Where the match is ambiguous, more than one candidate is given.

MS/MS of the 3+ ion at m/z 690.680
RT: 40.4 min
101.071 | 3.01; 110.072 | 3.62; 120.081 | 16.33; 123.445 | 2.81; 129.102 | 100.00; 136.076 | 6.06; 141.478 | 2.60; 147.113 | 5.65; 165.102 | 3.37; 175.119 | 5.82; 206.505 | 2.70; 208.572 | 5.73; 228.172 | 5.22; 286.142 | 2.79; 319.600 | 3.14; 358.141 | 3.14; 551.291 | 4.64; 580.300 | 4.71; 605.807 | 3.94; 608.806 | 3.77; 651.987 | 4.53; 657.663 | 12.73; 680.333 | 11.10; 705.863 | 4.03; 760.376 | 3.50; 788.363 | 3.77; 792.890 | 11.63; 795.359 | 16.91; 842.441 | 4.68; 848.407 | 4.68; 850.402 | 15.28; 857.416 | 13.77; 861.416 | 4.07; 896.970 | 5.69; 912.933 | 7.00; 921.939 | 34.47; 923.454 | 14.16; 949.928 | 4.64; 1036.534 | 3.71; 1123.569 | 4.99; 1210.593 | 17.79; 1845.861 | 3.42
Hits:
1) VKEESSSISSLKDEFTQR	0.90
Elemental formula: C87H144N24O34 | Intensity explained: 50% | Bond coverage: 13 of 17 | Source protein: TATA element modulatory factor (TMF1, P82094) | Location: 489-506 | Protein's organism: Homo sapiens | Order not fixed by the main ion series: S7-I8, F15-Q17
Peak assignments:
175.119,y1
551.291,y4
680.333,y5
795.359,y6
923.454,y7
1036.534,y8
1123.569,y9
1210.593,y10
605.807,y10++
705.863,y12++
792.890,y14++
857.416,y15++
921.939,y16++
657.663,y17+++
228.172,b2
760.376,b14++
848.407,y15-H2O++
912.933,y16-H2O++
101.071,Q immonium
120.081,F immonium

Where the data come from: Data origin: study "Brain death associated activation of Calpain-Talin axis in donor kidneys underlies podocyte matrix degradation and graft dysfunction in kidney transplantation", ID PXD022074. The sample comes from Homo sapiens. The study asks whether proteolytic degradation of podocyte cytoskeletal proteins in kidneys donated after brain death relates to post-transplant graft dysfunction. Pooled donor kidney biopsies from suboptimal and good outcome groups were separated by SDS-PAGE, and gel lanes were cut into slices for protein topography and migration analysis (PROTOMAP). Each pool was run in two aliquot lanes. Sample details: run type: fraction series; material: kidney cortex biopsy, pooled; fraction: gel slice 06. Proteins were proteolysed with trypsin. Instrument = Q Exactive HF.